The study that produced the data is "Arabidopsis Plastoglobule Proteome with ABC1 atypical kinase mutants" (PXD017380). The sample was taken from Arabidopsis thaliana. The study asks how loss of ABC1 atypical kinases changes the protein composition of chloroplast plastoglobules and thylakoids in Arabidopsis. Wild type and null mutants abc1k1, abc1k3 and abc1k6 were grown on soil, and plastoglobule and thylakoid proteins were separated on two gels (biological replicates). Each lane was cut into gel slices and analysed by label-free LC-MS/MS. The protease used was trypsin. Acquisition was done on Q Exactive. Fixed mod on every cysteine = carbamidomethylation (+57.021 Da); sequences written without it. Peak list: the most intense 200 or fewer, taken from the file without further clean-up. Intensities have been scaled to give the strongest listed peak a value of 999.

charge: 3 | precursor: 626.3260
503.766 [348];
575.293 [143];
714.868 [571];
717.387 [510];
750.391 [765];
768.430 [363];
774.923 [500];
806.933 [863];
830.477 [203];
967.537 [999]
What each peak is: 714.868 = y13++ | 717.387 = y7 | 750.391 = y14++ | 806.933 = y15++ | 830.477 = y8 | 967.537 = y9
Match: TYLAM[Oxidation]SQVHLNSGNVVK
How sure: strong
Modifications: oxidation on M5
Chemical formula: C81H133N23O26S
Monoisotopic mass: 1875.9513 Da
Precursor error: +2.6 ppm
Matched intensity: 74%
Backbone bonds with an ion: 6 of 16
Order taken from the database: T1-Y2, M5-V8, N11-K17